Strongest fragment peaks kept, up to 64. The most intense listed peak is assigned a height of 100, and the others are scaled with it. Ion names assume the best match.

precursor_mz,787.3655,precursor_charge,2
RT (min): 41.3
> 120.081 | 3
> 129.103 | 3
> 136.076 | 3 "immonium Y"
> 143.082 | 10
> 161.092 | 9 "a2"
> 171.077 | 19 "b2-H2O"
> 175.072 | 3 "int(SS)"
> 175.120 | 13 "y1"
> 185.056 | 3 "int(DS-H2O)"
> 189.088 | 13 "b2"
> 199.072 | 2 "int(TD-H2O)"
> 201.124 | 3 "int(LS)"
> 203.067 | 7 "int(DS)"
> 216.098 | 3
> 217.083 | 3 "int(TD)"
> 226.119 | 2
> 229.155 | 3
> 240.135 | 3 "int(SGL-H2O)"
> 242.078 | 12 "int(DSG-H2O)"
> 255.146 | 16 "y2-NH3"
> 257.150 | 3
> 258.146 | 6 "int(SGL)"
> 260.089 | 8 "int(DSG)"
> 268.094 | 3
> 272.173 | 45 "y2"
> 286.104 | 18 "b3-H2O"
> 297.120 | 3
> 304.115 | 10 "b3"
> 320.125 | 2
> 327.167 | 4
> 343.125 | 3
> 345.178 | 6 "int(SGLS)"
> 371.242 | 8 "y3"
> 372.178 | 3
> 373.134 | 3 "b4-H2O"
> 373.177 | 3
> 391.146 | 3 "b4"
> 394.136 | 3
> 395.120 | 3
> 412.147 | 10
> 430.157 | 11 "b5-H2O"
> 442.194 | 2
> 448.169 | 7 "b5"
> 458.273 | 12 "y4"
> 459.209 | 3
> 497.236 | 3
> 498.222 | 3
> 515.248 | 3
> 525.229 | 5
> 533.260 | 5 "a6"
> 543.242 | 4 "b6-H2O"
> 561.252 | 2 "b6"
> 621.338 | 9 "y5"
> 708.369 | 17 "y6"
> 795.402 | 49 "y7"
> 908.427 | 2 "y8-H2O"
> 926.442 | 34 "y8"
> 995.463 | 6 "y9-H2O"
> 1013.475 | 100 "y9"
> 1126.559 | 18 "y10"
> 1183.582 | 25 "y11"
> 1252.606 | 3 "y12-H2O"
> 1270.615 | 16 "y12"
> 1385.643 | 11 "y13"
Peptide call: STDSGLSMSSYSVPR
ID confidence: secure
Elemental formula: C64H104N18O26S
Theoretical neutral mass: 1572.7090 Da
Intensity explained: 87%
Taxon: Homo sapiens
Termini: one end was not made by the enzyme
Residues whose order the peaks leave open: S1-T2

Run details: Derived from Homo sapiens. Experimental condition: strain: HEK293T; material: cells; genotype: Flag-YAP with HA-TAK1 kinase-dead overexpression; extract: anti-Flag immunoprecipitate (YAP). The proteins had been digested by trypsin. Spectra were recorded on LTQ Orbitrap Elite using HCD fragmentation.